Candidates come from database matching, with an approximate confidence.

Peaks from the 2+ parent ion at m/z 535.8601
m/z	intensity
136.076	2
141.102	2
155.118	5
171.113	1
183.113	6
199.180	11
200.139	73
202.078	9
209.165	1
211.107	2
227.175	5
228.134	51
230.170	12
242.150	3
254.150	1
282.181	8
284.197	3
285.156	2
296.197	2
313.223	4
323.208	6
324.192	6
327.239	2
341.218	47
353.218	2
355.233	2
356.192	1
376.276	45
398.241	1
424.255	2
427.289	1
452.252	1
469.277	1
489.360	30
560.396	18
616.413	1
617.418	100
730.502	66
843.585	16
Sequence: NLLLGAIK(+229.16)
Confidence: 0.99
PTMs: a TMT 6/10/11-plex tag on K8; Molecular formula: C47[13C]4H92N11[15N]O12; Theoretical neutral mass: 1069.7062 Da; Backbone bonds with an ion: 6 of 7; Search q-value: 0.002; Observed mass: 1069.706 Da; Stretches of unproven order: N1-L2
Matched peaks:
171.11	internal LG
199.18	internal LL-CO
200.14	a2
211.11	b2-NH3
227.18	internal LL
228.13	b2
230.17	cleaved tag
242.15	internal LGA
284.20	internal LLG
313.22	a3
323.21	b3-H2O
324.19	b3-NH3
341.22	b3
355.23	internal LLGA
376.28	y1
489.36	y2
560.40	y3
617.42	y4
730.50	y5
843.59	y6

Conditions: This one is from Chryseobacterium sp. P567. Sample details: strain: WX1; material: cells; time: 24 h; medium: doxycycline degradation medium. Protease used: trypsin. Measured on Orbitrap Exploris 480 (HCD).